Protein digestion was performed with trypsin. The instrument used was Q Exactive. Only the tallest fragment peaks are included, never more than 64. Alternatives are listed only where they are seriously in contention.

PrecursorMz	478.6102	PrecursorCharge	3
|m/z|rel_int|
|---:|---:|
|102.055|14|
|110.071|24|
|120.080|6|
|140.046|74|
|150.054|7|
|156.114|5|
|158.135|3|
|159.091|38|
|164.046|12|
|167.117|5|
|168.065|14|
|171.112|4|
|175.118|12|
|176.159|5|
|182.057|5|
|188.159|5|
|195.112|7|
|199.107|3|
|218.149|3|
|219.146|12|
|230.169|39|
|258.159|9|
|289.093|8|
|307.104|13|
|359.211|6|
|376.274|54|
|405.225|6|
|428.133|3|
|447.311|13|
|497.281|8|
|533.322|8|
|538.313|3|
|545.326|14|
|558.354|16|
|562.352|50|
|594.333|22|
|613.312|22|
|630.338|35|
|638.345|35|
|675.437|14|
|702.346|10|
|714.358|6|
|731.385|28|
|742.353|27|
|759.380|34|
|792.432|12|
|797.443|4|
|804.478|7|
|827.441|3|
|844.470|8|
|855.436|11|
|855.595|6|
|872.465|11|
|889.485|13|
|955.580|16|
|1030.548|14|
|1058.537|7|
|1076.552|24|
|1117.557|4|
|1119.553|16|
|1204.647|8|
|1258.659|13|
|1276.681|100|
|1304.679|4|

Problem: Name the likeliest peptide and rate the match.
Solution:
#1 (tmt)-ERDELWK(tmt): confident

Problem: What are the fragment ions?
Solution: Imm-E 102.055 | Imm-W 159.091 | cleaved tag 230.169 | b2^2 258.159 | b1 359.211 | y1 376.274 | y2-NH3 545.326 | y2 562.352 | b3-NH3 613.312 | b3 630.338 | y3 675.437 | a4 731.385 | b4-NH3 742.353 | b4 759.380 | y4 804.478 | a5 844.470 | b5-NH3 855.436 | b5 872.465 | a6 1030.548 | b6 1058.537